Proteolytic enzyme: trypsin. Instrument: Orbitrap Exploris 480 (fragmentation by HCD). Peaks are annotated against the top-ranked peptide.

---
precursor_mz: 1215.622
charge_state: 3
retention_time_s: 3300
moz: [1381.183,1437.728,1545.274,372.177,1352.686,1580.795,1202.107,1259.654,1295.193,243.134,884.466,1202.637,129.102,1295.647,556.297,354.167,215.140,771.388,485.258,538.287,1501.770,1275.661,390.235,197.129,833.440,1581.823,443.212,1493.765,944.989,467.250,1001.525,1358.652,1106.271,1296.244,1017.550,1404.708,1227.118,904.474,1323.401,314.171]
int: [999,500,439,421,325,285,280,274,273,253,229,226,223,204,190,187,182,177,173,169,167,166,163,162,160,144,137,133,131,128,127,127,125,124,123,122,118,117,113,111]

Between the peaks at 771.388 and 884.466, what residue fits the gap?
With a residue mass of 113.084, leucine or isoleucine (L/I) matches the gap of 113.078.

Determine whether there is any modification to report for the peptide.
No modifications to list.

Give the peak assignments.
390.235 (y4), 833.440 (y8), 904.474 (y9), 1017.550 (y10), 1275.661 (y12), 944.989 (y17(2+)), 1001.525 (y18(2+)), 1202.107 (y22(2+)), 1259.654 (y23(2+)), 1352.686 (y25(2+)), 1381.183 (y26(2+)), 1437.728 (y27(2+)), 1501.770 (y28(2+)), 1545.274 (y29(2+)), 1580.795 (y30(2+)), 243.134 (b2), 372.177 (b3), 485.258 (b4), 556.297 (b5), 771.388 (b7), 884.466 (b8), 129.102 (y1-H2O), 354.167 (b3-H2O), 467.250 (b4-H2O), 538.287 (b5-H2O), 215.140 (a2), 314.171 (internal-ELA), 443.212 (internal-EELA)

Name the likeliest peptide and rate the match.
ELELASQLGDADSSVQLGELWKEELANTLDSVGK 90%

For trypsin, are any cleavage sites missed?
1 found, after K22.

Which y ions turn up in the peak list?
y4, y8, y9, y10, y12, y17, y18, y22, y23, y25, y26, y27, y28, y29 and y30.

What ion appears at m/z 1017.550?
m/z 1017.550 is assigned as y10, that is, the last 10 residues (LANTLDSVGK), charge 1+.